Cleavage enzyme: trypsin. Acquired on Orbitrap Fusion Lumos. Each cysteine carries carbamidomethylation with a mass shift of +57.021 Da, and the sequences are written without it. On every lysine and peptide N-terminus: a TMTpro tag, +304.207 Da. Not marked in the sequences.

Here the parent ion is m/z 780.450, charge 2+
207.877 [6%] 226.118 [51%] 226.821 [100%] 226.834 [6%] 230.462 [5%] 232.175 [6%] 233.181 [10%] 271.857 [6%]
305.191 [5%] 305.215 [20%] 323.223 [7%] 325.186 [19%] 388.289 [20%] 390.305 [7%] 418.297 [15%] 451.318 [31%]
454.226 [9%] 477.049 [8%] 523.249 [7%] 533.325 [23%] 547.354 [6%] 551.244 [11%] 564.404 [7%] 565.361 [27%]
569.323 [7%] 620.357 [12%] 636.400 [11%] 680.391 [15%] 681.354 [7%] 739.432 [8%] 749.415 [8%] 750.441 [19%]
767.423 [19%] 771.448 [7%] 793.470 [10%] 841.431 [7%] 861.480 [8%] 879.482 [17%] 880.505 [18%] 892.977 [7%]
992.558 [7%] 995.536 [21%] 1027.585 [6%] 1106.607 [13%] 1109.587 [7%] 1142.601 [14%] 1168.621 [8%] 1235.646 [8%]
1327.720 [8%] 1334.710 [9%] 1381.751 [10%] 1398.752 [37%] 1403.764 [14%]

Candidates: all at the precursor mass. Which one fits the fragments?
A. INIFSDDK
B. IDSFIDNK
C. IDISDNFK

IDSFIDNK, listed as B. Count the b and y ions that match: 4 for A, 13 for B and 6 for C.

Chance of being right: 99%
Interpreted peaks:
cleaved tag 305.22
a1 390.31
b1 418.30
y1 451.32
b2 533.33
y2-H2O 547.35
y2 565.36
b3 620.36
y3 680.39
a4 739.43
b4-H2O 749.42
b4 767.42
p-H2O++ 771.45
y4 793.47
b5 880.51
b6 995.54
y6 1027.59
b7 1109.59
y7 1142.60